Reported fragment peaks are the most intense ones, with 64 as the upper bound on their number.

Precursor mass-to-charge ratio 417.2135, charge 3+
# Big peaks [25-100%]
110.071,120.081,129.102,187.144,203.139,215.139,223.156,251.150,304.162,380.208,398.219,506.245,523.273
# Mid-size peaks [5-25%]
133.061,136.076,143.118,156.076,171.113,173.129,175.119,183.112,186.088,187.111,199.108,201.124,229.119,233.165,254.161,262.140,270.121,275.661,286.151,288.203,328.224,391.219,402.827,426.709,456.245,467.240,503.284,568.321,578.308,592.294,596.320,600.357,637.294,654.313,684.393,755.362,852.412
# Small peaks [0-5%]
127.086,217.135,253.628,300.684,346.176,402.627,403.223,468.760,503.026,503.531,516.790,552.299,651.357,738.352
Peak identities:
523.273 → y4
110.071 → imm(H)
398.219 → b3
251.150 → b2
380.208 → b3-H2O
506.245 → y4-NH3
223.156 → a2
120.081 → imm(F)
578.308 → b5-H2O
654.313 → y5
755.362 → y6
596.320 → b5
133.061 → y1
254.161 → PR internal
391.219 → PRH internal
171.113 → PT-CO internal
426.709 → y7^2
852.412 → y7
262.140 → y4^2
270.121 → y2
199.108 → PT internal
637.294 → y5-NH3
568.321 → a5
346.176 → FPT internal
253.628 → y4-NH3^2
Proposed sequence: HLFPTMPRHN
Confidence: 99%
Runners-up: none
Modified residues: none; Chemical formula: C56H84N18O13S; Bond coverage: 7 of 9; Measured neutral mass: 1248.619 Da; Residues whose order the peaks leave open: H1-L2, P7-R8

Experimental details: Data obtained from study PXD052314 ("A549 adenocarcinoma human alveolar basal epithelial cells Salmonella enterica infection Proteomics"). Species in the dataset: Escherichia coli and Homo sapiens. Take into account that no protease digestion was applied to these peptides. Instrument: Orbitrap Exploris 480; fragmentation: HCD.